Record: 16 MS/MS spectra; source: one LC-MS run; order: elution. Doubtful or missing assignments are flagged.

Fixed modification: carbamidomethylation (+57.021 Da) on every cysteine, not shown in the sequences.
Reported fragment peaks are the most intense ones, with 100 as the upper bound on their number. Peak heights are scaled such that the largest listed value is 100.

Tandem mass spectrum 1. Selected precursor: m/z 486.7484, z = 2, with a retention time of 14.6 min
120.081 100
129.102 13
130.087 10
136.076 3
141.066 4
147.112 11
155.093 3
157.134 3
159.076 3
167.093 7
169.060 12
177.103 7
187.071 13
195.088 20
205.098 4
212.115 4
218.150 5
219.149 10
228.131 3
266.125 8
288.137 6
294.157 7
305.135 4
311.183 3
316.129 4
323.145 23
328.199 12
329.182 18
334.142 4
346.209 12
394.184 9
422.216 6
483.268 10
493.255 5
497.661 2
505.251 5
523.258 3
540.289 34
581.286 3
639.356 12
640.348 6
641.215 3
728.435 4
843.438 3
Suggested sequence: EGFVGHQAK
Estimated confidence: 99%
Modifications: none; Monoisotopic mass: 971.4825 Da; Cleavages seen: 7 of 8; Neutral mass: 971.482 Da
Explained peaks:
immonium F 120.081
y5 540.289
int. GHQ 323.145
int. GH 195.088
y3-17 329.182
y1-18 129.102
b2 187.071
y6 639.356
y3-18 328.199
b2-18 169.060
y3 346.209
y1 147.112
y4 483.268
y1-17 130.087
int. GHQA 394.184
int. HQ 266.125
int. GH-28 167.093
int. VGH 294.157
int. GF-28 177.103
int. VGHQ 422.216
y2 218.150
b3-18 316.129
b3 334.142
int. GF 205.098
y5-17 523.258
a2 159.076

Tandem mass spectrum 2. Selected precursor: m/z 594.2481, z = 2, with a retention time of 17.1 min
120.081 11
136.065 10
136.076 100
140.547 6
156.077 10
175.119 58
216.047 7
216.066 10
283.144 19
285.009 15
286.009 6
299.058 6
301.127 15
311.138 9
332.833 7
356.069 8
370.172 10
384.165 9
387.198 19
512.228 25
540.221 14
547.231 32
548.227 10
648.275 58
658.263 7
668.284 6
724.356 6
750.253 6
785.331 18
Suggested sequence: [Gln->pyro-Glu]-QGAYHTCPDR
Estimated confidence: 99%
Modifications: cyclisation to pyroglutamate on the N-terminus; Monoisotopic mass: 1186.4826 Da; Cleavages seen: 5 of 9; Neutral mass: 1186.482 Da
Explained peaks:
immonium Y 136.076
y5 648.275
y1 175.119
y4 547.231
a5 512.228
y3 387.198
y6 785.331
int. YH 301.127
b5 540.221
y3-17 370.172
y6-18^2 384.165

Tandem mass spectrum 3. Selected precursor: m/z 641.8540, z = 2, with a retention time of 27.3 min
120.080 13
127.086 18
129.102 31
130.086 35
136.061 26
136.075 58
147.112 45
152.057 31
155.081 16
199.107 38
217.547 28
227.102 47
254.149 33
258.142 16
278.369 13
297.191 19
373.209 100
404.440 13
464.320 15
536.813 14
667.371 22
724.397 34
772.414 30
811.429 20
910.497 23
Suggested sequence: VSGPGIKDGVPEK
Estimated confidence: 90%
Modifications: none; Monoisotopic mass: 1281.6929 Da; Cleavages seen: 4 of 12; Neutral mass: 1281.693 Da
Explained peaks:
y3 373.209
y1 147.112
y1-17 130.086
int. GVP 254.149
y1-18 129.102
y7 772.414
b10 910.497
b9 811.429
y2-18 258.142

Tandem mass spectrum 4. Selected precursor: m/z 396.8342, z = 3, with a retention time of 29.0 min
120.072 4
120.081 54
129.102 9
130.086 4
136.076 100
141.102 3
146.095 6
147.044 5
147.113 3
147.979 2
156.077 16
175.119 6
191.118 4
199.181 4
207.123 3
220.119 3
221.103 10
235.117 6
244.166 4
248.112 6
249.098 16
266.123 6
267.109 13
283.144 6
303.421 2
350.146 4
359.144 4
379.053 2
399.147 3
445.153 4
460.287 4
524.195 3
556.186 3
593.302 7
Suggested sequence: not identified
Neutral mass: 1187.481 Da

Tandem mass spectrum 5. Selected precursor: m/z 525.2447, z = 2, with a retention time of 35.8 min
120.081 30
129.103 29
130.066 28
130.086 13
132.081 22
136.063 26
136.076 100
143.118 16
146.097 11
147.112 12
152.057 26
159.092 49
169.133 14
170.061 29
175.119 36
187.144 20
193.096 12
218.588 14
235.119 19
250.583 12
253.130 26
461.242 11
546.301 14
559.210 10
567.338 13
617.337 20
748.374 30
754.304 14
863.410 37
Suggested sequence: WDMANTGVR
Estimated confidence: 95%
Modifications: none; Monoisotopic mass: 1048.4760 Da; Cleavages seen: 5 of 8; Neutral mass: 1048.475 Da
Explained peaks:
immonium W 159.092
y8 863.410
y1 175.119
y7 748.374
y6 617.337
y5 546.301

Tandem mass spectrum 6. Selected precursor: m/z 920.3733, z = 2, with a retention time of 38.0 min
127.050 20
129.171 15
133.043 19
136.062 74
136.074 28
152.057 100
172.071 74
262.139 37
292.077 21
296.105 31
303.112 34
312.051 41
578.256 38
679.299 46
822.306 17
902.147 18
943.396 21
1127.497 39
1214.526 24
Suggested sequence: GNMCYSPSTYTCGVDK
Estimated confidence: 90%
Modifications: only the fixed ones; Monoisotopic mass: 1838.7274 Da; Cleavages seen: 8 of 15; Neutral mass: 1838.732 Da
Explained peaks:
b2 172.071
y6 679.299
y10 1127.497
y5 578.256
y2 262.139
b3 303.112
immonium Y 136.074
y11 1214.526
y8 943.396
int. MC 292.077
immonium C(cam) 133.043

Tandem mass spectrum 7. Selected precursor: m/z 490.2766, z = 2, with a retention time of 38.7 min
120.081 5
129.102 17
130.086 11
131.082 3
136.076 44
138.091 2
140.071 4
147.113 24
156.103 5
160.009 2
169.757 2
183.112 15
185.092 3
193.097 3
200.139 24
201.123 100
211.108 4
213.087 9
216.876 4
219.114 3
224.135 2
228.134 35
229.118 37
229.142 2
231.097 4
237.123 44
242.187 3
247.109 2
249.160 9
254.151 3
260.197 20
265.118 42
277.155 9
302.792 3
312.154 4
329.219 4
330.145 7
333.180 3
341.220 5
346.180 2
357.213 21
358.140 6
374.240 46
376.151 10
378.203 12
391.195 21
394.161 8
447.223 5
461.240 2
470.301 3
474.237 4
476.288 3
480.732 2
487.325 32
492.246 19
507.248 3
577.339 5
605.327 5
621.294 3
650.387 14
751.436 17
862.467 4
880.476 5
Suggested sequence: VETYINIK
Estimated confidence: 99%
Modifications: none; Monoisotopic mass: 978.5386 Da; Cleavages seen: 7 of 7; Neutral mass: 978.539 Da
Explained peaks:
a2 201.123
y3 374.240
immonium Y 136.076
int. TY-28 237.123
int. TY 265.118
b2 229.118
int. IN 228.134
y4 487.325
y1 147.113
int. IN-28 200.139
int. YIN 391.195
y3-17 357.213
y2 260.197
int. TYIN 492.246
y6 751.436
y1-18 129.102
y5 650.387
int. TYI 378.203
y1-17 130.086
int. ETY-18 376.151
int. YI-28 249.160
int. ET-18 213.087
int. YI 277.155
int. ETY 394.161
y7 880.476
int. INI 341.220
y7-18 862.467
b3-18 312.154
b2-18 211.108
int. ET 231.097
int. ETYI 507.248
y4-17 470.301
y2-18 242.187
int. TY-18 247.109

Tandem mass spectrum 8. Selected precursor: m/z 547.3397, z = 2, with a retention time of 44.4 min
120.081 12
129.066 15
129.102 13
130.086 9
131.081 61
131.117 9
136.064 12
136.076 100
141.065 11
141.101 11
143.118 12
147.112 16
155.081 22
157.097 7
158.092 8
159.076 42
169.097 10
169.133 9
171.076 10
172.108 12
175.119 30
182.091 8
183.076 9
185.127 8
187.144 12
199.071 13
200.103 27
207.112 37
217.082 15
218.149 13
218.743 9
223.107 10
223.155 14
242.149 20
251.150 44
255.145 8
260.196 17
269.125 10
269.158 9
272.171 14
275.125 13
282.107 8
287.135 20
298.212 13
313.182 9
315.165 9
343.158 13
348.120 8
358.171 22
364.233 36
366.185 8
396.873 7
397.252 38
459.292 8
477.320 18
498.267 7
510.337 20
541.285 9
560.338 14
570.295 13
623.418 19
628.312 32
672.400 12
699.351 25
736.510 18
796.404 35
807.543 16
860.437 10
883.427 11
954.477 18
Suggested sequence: SAQAIIIHLK
Estimated confidence: 50%
Lower-ranked matches: SAQAIILHLK (50%)
Leucine and isoleucine cannot be told apart here.
Neutral mass: 1092.665 Da
Explained peaks, assuming the first:
a2 131.081
b2 159.076
y3 397.252
int. IIH 364.233
b4 358.171
y4 510.337
b3 287.135
y5 623.418
y6 736.510
int. IIIH 477.320
y2 260.196
y7 807.543
y1 147.112
y1-18 129.102
int. AII 298.212
b2-18 141.065
b3-18 269.125
y1-17 130.086

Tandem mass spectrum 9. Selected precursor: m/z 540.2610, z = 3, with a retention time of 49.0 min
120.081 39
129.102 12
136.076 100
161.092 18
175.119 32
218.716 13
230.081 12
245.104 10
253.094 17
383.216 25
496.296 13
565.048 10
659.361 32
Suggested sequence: TSYM[Oxidation]LNAYYLAHR
Estimated confidence: 90%
Modifications: oxidation on M4; Monoisotopic mass: 1617.7610 Da; Cleavages seen: 4 of 12; Neutral mass: 1617.761 Da
Explained peaks:
immonium Y 136.076
y1 175.119
y5 659.361
y3 383.216
a2 161.092
y4 496.296

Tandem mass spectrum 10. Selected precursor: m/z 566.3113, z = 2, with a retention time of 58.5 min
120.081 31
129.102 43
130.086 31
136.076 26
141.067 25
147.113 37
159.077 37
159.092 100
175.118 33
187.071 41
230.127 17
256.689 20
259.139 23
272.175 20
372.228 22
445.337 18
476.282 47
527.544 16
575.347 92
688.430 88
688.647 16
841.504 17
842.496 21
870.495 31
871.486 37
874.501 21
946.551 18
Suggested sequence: GEAWLVSLTR
Estimated confidence: 99%
Modifications: none; Monoisotopic mass: 1130.6084 Da; Cleavages seen: 6 of 9; Neutral mass: 1130.608 Da
Explained peaks:
immonium W 159.092
y5 575.347
y6 688.430
y4 476.282
b2 187.071
a2 159.077
y1 175.118
y2-17 259.139
y3-17 372.228
y7 874.501

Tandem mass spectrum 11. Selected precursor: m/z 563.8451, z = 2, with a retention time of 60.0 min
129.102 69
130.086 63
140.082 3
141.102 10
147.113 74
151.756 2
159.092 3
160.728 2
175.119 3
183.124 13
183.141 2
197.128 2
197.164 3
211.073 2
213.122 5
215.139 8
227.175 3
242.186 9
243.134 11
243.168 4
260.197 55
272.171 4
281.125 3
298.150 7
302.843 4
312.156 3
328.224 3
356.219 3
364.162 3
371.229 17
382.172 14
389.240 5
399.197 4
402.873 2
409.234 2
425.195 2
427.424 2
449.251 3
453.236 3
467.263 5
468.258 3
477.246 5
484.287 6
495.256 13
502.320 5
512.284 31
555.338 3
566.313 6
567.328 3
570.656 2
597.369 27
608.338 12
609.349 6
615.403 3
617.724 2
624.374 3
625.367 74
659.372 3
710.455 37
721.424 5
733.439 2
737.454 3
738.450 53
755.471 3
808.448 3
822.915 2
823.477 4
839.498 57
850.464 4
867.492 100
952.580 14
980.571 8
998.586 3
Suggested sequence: KEAPIAKEIK
Estimated confidence: 85%
Modifications: none; Monoisotopic mass: 1125.6758 Da; Cleavages seen: 4 of 9; Neutral mass: 1125.676 Da
Explained peaks:
b8 867.492
y1 147.113
y1-18 129.102
y1-17 130.086
a8 839.498
y2 260.197
b7 738.450
a7 710.455
y3-18 371.229
a9 952.580
int. EI 243.134
y2-18 242.186
b9 980.571
int. EI-28 215.139
y3 389.240
b7-17 721.424
b8-17 850.464
y2-17 243.168
b3-17 312.156
y9 998.586

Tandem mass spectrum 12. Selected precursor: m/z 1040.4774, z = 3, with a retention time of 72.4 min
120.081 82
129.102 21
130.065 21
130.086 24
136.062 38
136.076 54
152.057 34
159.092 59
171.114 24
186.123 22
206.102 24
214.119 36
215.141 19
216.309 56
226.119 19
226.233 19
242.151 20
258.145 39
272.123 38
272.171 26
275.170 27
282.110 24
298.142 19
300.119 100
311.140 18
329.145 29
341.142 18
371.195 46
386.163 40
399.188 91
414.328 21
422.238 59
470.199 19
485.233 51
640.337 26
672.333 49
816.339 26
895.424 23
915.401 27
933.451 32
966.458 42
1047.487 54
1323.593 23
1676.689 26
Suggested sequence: DGVNVDSEVPSDVIQGANFEGGGGFSYFQK
Estimated confidence: 90%
Modifications: none; Monoisotopic mass: 3118.4156 Da; Cleavages seen: 11 of 29; Neutral mass: 3118.410 Da
Explained peaks:
int. PSD 300.119
int. VPSD 399.188
immonium F 120.081
y3 422.238
y10 1047.487
immonium Y 136.076
b5 485.233
y5 672.333
b4 386.163
y2-17 258.145
b3 272.123
int. VN 214.119
y8 933.451
int. NVD 329.145
b9 915.401
y2 275.170
b8 816.339
y1-17 130.086
y12 1323.593
int. VN-28 186.123
y1-18 129.102
int. IQ 242.151
int. YF 311.140

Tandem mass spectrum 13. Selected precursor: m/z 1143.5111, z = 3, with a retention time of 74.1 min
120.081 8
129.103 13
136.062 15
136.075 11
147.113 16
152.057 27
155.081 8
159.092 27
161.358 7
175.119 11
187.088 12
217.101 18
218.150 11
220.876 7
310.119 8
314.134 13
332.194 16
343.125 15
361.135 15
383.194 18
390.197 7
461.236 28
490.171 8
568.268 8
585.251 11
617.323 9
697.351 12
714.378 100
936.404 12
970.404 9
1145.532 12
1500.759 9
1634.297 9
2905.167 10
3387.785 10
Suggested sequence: GSTDIEFWVGETGWPTDGSNFESSQPGVENAK
Estimated confidence: 90%
Modifications: none; Monoisotopic mass: 3427.5117 Da; Cleavages seen: 9 of 31; Neutral mass: 3427.511 Da
Explained peaks:
y7 714.378
y4 461.236
immonium W 159.092
int. PGVE 383.194
y1 147.113
y3 332.194
b4-18 343.125
b4 361.135
y1-18 129.103
int. PTD 314.134
b8 936.404
y11 1145.532
y7-17 697.351
y2 218.150
b6-18 585.251
y6 617.323
immonium F 120.081
int. PGVENA 568.268
int. PG 155.081

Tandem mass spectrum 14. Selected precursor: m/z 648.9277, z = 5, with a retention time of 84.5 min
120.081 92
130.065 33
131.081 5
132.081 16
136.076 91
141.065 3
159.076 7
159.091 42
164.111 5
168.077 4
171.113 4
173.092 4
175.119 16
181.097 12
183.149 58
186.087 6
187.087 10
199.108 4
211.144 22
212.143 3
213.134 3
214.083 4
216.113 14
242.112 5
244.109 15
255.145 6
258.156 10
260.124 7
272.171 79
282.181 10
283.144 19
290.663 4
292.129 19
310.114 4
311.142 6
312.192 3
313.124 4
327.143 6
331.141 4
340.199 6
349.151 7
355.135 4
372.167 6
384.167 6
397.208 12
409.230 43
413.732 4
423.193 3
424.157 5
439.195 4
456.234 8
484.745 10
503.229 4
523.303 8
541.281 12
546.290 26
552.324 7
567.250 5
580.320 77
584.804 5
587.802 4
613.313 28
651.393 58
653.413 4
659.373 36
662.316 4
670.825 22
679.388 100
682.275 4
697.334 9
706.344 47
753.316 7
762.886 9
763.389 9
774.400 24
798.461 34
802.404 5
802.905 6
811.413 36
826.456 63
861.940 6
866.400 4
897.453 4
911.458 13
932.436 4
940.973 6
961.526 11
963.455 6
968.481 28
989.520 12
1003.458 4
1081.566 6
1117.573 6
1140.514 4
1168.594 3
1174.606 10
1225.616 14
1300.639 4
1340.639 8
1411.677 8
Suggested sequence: not identified
Neutral mass: 3239.602 Da

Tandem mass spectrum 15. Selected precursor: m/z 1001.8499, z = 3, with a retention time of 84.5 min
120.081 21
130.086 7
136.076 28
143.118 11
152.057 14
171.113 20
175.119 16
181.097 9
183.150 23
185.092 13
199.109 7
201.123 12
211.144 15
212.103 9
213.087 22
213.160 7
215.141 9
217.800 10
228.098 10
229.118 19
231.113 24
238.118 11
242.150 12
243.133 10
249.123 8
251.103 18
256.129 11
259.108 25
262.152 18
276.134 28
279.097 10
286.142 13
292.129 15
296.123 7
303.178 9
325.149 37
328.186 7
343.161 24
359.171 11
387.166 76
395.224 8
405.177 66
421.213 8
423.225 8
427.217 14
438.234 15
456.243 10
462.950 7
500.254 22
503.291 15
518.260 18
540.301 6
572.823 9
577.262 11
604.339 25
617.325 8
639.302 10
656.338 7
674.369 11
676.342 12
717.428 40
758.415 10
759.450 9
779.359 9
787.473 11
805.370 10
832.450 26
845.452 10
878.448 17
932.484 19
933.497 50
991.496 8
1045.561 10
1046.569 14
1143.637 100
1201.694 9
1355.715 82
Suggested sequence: EFQIVGIDYQPTGSLPDPLTDITSLQR
Estimated confidence: 99%
Modifications: none; Monoisotopic mass: 3002.5237 Da; Cleavages seen: 13 of 26; Neutral mass: 3002.528 Da
Explained peaks:
y10 1143.637
y12 1355.715
b3-18 387.166
b3 405.177
y8 933.497
y6 717.428
immonium Y 136.076
int. FQ 276.134
y7 832.450
b2-18 259.108
y5 604.339
int. PTGS 343.161
int. LP-28 183.150
b4-18 500.254
int. PD 213.087
immonium F 120.081
int. GI 171.113
int. ID 229.118
int. DY-28 251.103
b4 518.260
y1 175.119
int. LP 211.144
int. YQ 292.129
y4 503.291
y9 1046.569
int. DPLT 427.217
int. PD-28 185.092
int. GID 286.142
int. SL 201.123
int. QI 242.150
int. GI-28 143.118
int. PTG-18 238.118
int. PTG 256.129
int. DY 279.097
int. PDPLTD 639.302
int. PTGSL 456.243
int. LT 215.141
y2 303.178
int. PT-18 181.097
b5 617.325
int. LPDP 423.225
a2 249.123
b6-18 656.338
int. PT 199.109
int. IV 213.160
int. PLTDI 540.301

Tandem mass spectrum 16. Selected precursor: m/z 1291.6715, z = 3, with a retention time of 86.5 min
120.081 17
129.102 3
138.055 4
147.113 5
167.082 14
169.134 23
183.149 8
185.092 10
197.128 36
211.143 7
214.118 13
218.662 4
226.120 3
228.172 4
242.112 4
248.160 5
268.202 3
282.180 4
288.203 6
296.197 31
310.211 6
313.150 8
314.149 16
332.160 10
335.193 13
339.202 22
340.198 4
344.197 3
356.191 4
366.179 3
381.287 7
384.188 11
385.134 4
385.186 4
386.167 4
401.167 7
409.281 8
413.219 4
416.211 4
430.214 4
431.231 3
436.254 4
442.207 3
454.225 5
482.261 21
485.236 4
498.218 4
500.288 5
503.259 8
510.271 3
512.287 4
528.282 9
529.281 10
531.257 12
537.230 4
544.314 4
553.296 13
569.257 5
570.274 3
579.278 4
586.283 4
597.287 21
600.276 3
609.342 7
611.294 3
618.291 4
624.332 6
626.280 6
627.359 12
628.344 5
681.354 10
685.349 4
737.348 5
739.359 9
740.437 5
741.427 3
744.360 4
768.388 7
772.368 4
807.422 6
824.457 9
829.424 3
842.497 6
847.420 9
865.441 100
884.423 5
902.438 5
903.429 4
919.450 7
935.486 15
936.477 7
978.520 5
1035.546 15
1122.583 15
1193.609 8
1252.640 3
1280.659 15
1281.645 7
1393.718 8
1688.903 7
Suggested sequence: VNVGDSLSFPVIGDDPLQPSFPVVISASGIPSGAAFSTK
Estimated confidence: 99%
Modifications: none; Monoisotopic mass: 3871.9884 Da; Cleavages seen: 20 of 38; Neutral mass: 3871.993 Da
Explained peaks:
y9 865.441
int. PVV 296.197
int. PLQ 339.202
y4 482.261
int. PVIGDD 597.287
immonium F 120.081
int. SFP-18 314.149
y14 1280.659
y11 1035.546
y12 1122.583
y5 553.296
b2 214.118
y3 335.193
int. PSGAAF 531.257
int. PSGAA 384.188
int. SFP 332.160
y7 681.354
int. PSFPV 528.282
y9-18 847.420
y13 1193.609
y15 1393.718
int. QPS 313.150
int. PVVI 409.281
y8 768.388
b9 919.450
y18 1688.903
int. IGDD 401.167
y6 624.332
int. PVI 310.211
b9-17 902.438
y1 147.113
y10 978.520
y2 248.160
int. PLQP 436.254
b5 485.236
int. NVGD 386.167
b7 685.349
int. PSG 242.112
int. GDDP 385.134
int. SFPV 431.231
y1-18 129.102
int. FPV 344.197

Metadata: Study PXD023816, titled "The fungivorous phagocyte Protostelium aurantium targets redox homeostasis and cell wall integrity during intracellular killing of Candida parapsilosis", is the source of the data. Organisms in this study: Lodderomyces parapsilosis and Planoprotostelium fungivorum. Enzyme: trypsin. Measured on Q Exactive HF.